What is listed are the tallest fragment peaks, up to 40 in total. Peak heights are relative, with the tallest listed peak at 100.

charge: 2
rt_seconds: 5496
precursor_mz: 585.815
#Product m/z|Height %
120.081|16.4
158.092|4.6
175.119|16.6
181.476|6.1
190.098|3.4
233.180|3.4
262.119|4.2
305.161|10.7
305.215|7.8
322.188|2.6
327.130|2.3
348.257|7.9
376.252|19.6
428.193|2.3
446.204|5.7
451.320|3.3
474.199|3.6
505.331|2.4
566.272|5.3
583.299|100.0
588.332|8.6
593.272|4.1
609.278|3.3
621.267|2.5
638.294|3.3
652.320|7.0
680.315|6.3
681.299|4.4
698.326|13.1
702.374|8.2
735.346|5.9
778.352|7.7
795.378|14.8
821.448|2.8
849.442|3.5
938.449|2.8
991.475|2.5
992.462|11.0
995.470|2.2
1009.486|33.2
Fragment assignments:
mz,ion
175.12,y1+
322.19,y2+
583.30,y5+
698.33,y6+
795.38,y7+
376.25,b1+
588.33,b3+
702.37,b5+
849.44,b6+
158.09,y1-NH3+
305.16,y2-NH3+
566.27,y5-NH3+
681.30,y6-NH3+
778.35,y7-NH3+
348.26,a1+
821.45,a6+
262.12,internal GGF
327.13,internal PN[+0.9840]GG
474.20,internal PN[+0.9840]GGF
621.27,internal PN[+0.9840]GGFF
120.08,imm. F
305.22,whole tag
Best candidate: [+304.2071]-APN[+0.9840]GGFFR (99%)
Chemical formula: C48[13C]7H80N12[15N]2O14

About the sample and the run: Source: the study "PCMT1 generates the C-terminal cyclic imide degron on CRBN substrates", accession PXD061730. Species in the dataset: Homo sapiens and Mus musculus. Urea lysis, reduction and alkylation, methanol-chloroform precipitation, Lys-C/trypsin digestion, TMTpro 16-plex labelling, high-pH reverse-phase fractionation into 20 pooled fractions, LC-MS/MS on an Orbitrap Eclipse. Experimental condition: run type: fraction series; material: hippocampus; tmt channels: wild type and Crbn knockout mice (4 each); fraction: 10. The digest was prepared with trypsin. Recorded with HCD fragmentation (instrument: Orbitrap Eclipse).